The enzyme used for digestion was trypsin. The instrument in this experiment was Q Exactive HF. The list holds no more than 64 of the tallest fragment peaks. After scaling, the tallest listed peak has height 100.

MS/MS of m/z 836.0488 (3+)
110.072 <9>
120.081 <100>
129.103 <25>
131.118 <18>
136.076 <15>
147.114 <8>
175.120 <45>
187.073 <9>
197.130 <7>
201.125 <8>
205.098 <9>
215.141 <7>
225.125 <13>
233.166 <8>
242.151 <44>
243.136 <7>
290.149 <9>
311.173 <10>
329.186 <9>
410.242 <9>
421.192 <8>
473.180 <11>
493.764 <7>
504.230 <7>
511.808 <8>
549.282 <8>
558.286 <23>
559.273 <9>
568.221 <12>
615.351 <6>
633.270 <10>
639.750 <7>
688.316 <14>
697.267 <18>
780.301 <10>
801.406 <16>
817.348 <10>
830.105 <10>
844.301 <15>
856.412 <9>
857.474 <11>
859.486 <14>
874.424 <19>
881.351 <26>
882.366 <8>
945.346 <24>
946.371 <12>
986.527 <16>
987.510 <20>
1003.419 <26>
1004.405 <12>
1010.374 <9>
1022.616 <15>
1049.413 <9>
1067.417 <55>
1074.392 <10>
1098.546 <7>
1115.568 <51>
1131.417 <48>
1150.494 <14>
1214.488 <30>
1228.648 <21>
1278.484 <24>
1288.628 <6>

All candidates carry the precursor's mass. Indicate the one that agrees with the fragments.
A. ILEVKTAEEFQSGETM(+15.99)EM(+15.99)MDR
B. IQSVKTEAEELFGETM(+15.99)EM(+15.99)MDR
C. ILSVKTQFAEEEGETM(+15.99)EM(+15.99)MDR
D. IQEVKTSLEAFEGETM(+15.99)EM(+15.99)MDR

B, peptide IQSVKTEAEELFGETM(+15.99)EM(+15.99)MDR.

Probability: 85%
Close rivals: IQSVKTEAEELFGETM(+15.99)EMM(+15.99)DR, probability 10%
Interpreted peaks (first sequence): 120.081 F immonium | 175.120 y1 | 187.073 int(GE) | 205.098 int(FG) | 215.141 int(EL-CO) | 225.125 b2-NH3 | 242.151 b2 | 243.136 int(EL) | 290.149 y2 | 311.173 b3-H2O | 329.186 b3 | 410.242 b4-H2O | 421.192 y3 | 473.180 y7 2+ | 493.764 b9 2+ | 549.282 b10-H2O 2+ | 558.286 b10 2+ | 568.221 y4 | 633.270 y5-CH4SO | 639.750 y10 2+ | 697.267 y5 | 780.301 y6-CH4SO | 844.301 y6 | 857.474 b8 | 881.351 y7-CH4SO | 945.346 y7 | 986.527 b9 | 1067.417 y9-CH4SO | 1074.392 y8 | 1098.546 b10-NH3 | 1115.568 b10 | 1131.417 y9 | 1214.488 y10-CH4SO | 1228.648 b11 | 1278.484 y10